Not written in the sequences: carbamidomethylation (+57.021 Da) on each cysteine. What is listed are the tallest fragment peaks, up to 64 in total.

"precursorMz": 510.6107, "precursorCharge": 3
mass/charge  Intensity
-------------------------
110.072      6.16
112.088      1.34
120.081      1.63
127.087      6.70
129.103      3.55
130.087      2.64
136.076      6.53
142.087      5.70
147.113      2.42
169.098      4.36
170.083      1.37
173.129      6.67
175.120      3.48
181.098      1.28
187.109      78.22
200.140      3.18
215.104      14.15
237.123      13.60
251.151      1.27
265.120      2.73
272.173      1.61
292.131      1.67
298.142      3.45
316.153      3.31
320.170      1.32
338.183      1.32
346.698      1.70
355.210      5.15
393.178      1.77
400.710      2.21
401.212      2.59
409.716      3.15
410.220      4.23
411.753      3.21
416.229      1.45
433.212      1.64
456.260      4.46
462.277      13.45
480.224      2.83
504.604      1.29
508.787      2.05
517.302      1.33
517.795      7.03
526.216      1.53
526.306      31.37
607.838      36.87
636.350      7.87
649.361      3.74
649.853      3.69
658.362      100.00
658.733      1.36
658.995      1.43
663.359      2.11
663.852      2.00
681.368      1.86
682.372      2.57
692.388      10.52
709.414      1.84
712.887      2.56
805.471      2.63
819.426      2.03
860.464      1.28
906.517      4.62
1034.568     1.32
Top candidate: DVTYQTLPRPSPR
ID confidence: secure, 99%
Modifications: none; Chemical formula: C67H108N20O21; Theoretical neutral mass: 1528.7998 Da; Precursor mass error: +6.8 ppm; Intensity explained: 79%; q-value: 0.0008; Protein's organism: Equus caballus; Observed mass: 1528.810 Da; Order not fixed by the main ion series: D1-V2, P8-R9, P10-S11
Labelled peaks: y11++ 658.362; a2 187.109; y10++ 607.838; y9++ 526.306; b2 215.104; int. TY-CO 237.123; y8++ 462.277; y6-NH3 692.388; y9-NH3++ 517.795; imm Y 136.076; y6++ 355.210; y8-NH3 906.517; y4 456.260; y11-H2O++ 649.361; y11-NH3++ 649.853; y1 175.120; b3-H2O 298.142; b3 316.153; y7++ 411.753; int. TY 265.120; y7-NH3 805.471; y6 709.414; int. TYQ 393.178; y6-NH3++ 346.698; int. YQ 292.131; y2 272.173; imm R-NH3 112.088; y9-H2O++ 517.302; parent-H2O+++ 504.604

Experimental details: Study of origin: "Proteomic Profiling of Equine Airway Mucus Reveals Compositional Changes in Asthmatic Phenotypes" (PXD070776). Material from Equus caballus was analysed. The sample: material: airway mucus from bronchoalveolar lavage fluid; extract: Alcian Blue precipitated mucus pellet, FASP tryptic digest. The digest was prepared with trypsin. Precursors were fragmented using HCD; instrument: Q Exactive HF.